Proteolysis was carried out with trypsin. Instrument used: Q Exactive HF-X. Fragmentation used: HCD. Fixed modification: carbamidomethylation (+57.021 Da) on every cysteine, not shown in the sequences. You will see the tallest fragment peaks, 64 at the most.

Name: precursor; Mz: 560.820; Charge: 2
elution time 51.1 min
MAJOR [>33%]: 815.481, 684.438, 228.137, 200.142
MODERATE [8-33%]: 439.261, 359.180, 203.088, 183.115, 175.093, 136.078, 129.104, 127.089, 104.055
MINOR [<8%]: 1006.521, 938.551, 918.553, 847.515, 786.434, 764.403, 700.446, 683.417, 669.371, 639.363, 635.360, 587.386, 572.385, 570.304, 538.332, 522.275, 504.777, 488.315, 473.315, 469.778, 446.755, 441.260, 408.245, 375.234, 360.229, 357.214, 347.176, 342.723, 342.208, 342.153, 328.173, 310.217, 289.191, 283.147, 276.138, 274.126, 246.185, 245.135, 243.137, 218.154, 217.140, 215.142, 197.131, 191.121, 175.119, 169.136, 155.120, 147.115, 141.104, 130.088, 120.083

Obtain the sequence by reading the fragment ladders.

Precursor m/z = 560.820, charge = 2+, neutral mass = 1119.625 Da.

y series, read from the C-terminus, starting from water plus a proton (19.018):
y1 147.115: +128.097 = K
y2 218.154: +71.039 = A
y3 289.191: +71.037 = A
y4 360.229: +71.038 = A
y5 473.315: +113.086 = L/I
y6 572.385: +99.070 = V
y7 700.446: +128.061 = Q
y8 847.515: +147.069 = F
y9 918.553: +71.038 = A
Going from the last y ion to the whole peptide (MH+): 202.08 = possibly A + M, or T + T

The b series goes from the N-terminus, and its starting value is a proton (1.007):
b2 203.088: +202.081 = possibly A + M, or T + T
b3 274.126: +71.038 = A

That gives [202.081]AFQVLAAAK; these steps do not settle the rest. L = Leu or Ile.

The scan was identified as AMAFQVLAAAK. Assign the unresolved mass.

- AM: calculated 202.078, observed 202.081
Whole peptide: calculated 1119.611 Da, measured 1119.625.

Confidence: probable
Not ruled out: AMAFQVIAAAK (unlikely)
Identified fragments for the first candidate: 104.055 [Imm-M] | 120.083 [Imm-F] | 129.104 [y1-H2O] | 130.088 [y1-NH3] | 147.115 [y1] | 175.093 [a2] | 200.142 [y2-H2O] | 203.088 [b2] | 218.154 [y2] | 274.126 [b3] | 289.191 [y3] | 360.229 [y4] | 473.315 [y5] | 572.385 [y6] | 683.417 [y7-NH3] | 700.446 [y7] | 847.515 [y8] | 918.553 [y9]